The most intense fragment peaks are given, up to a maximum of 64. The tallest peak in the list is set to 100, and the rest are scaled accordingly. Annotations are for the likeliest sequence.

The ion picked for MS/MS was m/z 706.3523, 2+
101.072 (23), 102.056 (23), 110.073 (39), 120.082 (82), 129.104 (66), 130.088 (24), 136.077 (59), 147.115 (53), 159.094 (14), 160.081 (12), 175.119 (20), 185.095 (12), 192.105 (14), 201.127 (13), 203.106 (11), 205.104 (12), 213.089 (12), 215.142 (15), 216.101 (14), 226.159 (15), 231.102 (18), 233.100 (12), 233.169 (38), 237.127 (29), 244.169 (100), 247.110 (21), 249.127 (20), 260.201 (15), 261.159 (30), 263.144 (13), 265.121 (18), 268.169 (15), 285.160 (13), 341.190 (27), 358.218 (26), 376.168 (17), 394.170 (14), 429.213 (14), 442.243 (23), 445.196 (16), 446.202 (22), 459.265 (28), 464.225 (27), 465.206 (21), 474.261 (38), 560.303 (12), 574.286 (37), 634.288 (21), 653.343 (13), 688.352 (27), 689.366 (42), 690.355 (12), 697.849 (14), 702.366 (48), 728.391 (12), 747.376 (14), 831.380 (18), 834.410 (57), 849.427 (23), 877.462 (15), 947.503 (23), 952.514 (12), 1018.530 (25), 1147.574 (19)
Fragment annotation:
129.104 → y1-H2O+
136.077 → imm(Y)
834.410 → y7+
147.115 → y1+
474.261 → y4+
574.286 → y10++
237.127 → a2+
1018.530 → y9+
130.088 → y1-NH3+
947.503 → y8+
102.056 → imm(E)
247.110 → b2-H2O+
465.206 → b4+
634.288 → y5+
1147.574 → y10+
265.121 → b2+
697.849 → parent-NH3++
394.170 → b3+
747.376 → y6+
Best match: YTEAISLC(cam)PTEK - 99%
Chemical formula: C61H98N14O22S
Calculated monoisotopic mass: 1410.6701 Da
Precursor error: +14.1 ppm
Matched intensity: 36%
Bond coverage: 8 of 11
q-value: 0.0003
Taxon: Homo sapiens
Cleavage: one end was not made by the enzyme

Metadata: The specimen is from Homo sapiens. Conditions of this sample: strain: HK-2; material: cells; treatment: sodium oxalate. Protease for the digest: trypsin. Precursors were fragmented using HCD; instrument: Q Exactive.